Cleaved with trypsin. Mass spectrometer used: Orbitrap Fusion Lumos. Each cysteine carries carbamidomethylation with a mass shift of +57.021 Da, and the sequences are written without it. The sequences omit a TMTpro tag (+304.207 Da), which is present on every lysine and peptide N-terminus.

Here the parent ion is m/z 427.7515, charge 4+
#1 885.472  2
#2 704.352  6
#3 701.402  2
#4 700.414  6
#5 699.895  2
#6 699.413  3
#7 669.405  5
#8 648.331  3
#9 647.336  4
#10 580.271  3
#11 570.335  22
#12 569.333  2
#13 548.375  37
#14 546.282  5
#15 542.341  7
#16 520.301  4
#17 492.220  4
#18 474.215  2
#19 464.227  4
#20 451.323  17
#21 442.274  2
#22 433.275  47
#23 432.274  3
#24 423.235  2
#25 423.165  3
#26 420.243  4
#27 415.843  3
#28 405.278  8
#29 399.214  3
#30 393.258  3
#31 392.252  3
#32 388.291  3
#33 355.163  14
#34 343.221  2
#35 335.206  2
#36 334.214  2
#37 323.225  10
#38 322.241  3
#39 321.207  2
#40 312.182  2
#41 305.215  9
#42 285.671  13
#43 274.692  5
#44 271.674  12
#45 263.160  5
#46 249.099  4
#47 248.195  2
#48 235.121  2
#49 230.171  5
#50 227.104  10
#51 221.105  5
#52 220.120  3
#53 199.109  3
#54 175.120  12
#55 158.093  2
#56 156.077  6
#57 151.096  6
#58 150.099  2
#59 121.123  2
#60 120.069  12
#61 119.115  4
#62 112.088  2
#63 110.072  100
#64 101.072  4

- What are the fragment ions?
  y1 (451.323), y2 (548.375), y2^2 (274.692), y3^2 (343.221), y6^2 (520.301), b1 (433.275), b2 (570.335), b2^2 (285.671), b3 (669.405), b3^2 (335.206), a1 (405.278), a2 (542.341), PE-28 internal (199.109), PE internal (227.104), HP internal (235.121), PEQ internal (355.163), PEQH internal (492.220), imm(Q) (101.072), imm(H) (110.072), whole tag (305.215)

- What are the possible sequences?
  1) QHVPEQHPK (99%)

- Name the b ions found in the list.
  b1, b2 and b3.

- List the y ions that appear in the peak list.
  y1, y2, y3 and y6.

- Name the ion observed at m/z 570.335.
  m/z 570.335 represents b2, namely the first 2 residues (QH), charge 1+.

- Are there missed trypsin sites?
  No site was missed.